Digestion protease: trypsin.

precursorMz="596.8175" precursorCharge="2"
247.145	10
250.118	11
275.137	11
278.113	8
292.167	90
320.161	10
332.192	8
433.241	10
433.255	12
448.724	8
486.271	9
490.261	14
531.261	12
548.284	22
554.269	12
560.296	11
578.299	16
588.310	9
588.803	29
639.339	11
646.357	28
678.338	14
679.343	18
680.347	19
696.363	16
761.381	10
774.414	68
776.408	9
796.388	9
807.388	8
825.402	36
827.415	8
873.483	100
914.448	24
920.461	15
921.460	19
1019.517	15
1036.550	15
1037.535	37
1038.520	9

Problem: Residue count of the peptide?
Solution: The peptide has 12 residues.

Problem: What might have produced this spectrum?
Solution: (+57.02)-VYVGNLGTGAGK
Match confidence: very likely
Other contenders: none

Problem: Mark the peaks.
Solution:
873.483  y(10)
292.167  a(2)
774.414  y(9)
1019.517  y(11)-17
1036.550  y(11)
490.261  y(6)
320.161  b(2)
433.241  y(5)
588.310  precursor-17^2
332.192  y(4)

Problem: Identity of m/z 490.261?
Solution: Identity of m/z 490.261: y(6) - the last 6 residues (GTGAGK), charge 1+.